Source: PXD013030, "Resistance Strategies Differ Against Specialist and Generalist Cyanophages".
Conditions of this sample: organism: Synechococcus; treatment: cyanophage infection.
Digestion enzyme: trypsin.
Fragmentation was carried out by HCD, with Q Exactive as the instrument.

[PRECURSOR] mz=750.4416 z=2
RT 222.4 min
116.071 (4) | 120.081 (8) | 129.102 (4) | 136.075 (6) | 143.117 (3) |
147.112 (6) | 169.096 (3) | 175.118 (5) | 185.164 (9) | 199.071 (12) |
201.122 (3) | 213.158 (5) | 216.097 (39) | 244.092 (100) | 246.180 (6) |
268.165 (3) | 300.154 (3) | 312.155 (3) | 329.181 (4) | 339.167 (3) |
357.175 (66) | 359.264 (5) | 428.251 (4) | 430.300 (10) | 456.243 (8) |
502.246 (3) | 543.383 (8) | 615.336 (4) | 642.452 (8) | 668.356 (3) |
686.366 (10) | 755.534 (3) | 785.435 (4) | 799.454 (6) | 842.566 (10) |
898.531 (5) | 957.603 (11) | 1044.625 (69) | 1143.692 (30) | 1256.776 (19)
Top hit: (cam)-GELVSDSLVLAIVK
Probability correct: 30%
Lower-ranked matches: GE(cam)LVSDSLVLAIVK - 10%; other - 60%
The peaks do not settle the modification site.
Labelled peaks (top candidate):
- 147.11: y1
- 246.18: y2
- 359.26: y3
- 430.30: y4
- 543.38: y5
- 642.45: y6
- 755.53: y7
- 842.57: y8
- 1044.63: y10
- 1143.69: y11
- 1256.78: y12
- 244.09: b2
- 357.18: b3
- 456.24: b4
- 129.10: y1-H2O
- 339.17: b3-H2O
- 216.10: a2
- 329.18: a3
- 428.25: a4
- 185.16: int LV-CO
- 201.12: int SL
- 213.16: int LV